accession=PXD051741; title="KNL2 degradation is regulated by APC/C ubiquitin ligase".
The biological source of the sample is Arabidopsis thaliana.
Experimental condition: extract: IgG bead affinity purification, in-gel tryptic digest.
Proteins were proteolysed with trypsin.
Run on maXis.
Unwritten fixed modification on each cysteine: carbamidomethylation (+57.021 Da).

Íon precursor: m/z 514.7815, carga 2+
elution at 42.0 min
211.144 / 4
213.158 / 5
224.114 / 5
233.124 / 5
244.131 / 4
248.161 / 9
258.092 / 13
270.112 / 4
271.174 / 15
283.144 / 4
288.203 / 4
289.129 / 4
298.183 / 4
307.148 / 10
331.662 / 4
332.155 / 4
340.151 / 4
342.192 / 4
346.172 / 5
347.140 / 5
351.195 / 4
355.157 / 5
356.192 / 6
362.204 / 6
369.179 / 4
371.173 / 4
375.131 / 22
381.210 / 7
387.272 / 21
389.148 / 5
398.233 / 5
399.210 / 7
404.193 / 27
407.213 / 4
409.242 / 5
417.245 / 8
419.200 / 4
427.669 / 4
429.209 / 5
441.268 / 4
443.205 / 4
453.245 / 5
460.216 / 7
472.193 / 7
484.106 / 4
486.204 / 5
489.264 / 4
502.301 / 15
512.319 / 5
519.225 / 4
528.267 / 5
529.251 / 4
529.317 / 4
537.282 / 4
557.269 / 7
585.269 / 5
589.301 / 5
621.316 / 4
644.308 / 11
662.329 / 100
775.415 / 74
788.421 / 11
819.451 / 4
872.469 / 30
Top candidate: GVPLCDVLR, probability 99%
Modifications: only the fixed ones; Molecular formula: C44H77N13O13S; Matched intensity: 51%; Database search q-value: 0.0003; Neutral mass: 1027.548 Da
Annotation: 288.203 (y2); 387.272 (y3); 502.301 (y4); 662.329 (y5); 775.415 (y6); 872.469 (y7); 271.174 (y2-17); 211.144 (int(PL)); 371.173 (int(PLC)); 375.131 (int(CDV)); 389.148 (int(LCD)); 486.204 (int(PLCD)); 585.269 (int(PLCDV))